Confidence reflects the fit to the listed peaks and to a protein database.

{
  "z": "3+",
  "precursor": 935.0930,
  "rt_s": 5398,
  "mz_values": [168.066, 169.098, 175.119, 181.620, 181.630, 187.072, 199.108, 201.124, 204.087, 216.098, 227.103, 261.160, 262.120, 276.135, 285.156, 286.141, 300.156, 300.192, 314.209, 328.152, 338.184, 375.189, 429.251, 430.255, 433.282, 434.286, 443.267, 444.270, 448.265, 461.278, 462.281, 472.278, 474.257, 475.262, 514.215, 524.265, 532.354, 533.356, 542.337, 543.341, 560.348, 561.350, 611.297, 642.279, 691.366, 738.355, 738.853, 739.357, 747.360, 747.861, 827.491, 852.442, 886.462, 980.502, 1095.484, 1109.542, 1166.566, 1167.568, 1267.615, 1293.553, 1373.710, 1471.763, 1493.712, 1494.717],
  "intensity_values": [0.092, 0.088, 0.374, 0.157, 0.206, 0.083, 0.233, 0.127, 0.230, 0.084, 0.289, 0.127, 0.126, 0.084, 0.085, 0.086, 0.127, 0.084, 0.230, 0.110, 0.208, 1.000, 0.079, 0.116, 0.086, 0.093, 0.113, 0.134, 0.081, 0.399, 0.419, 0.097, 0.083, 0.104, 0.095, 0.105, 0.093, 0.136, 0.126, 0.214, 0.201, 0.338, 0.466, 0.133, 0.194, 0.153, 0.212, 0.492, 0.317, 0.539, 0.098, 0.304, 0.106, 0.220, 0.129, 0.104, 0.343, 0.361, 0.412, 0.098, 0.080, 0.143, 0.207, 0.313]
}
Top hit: GAFNFDQDTVTNPETGEQIQSWYR (0.99)
Calculated monoisotopic mass: 2802.2522 Da
Error: +1.8 ppm
Cleavages seen: 13 of 23
Residues the ladder does not order: G1-F3, N4-V10, T11-N12, P13-E14
Peak labels:
175.119: y1
338.184: y2
524.265: y3
611.297: y4
739.357: y5
852.442: y6
980.502: y7
1109.542: y8
1166.566: y9
1267.615: y10
1493.712: y12
747.360: y12(2+)
276.135: b3
1095.484: b10
738.355: y12-18(2+)
738.853: y12-17(2+)
1293.553: b12-17
328.152: PET internal
514.215: PETGE internal
642.279: PETGEQ internal
747.861: y12(2+) isotope
1167.568: y9 isotope
1494.717: y12 isotope

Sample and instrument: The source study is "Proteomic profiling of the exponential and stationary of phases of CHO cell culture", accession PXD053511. Organism of origin: Cricetulus griseus. Sample conditions: strain: CHO-K1GS (non-antibody producing); material: cell pellet; medium: CD FortiCHO with 4 mM L-glutamine; treatment: cycloheximide before harvest; dose: 100 µg/ml for 5 min; time: 96 h (exponential phase). Enzyme: trypsin. How were the spectra acquired? On Orbitrap Eclipse, using HCD.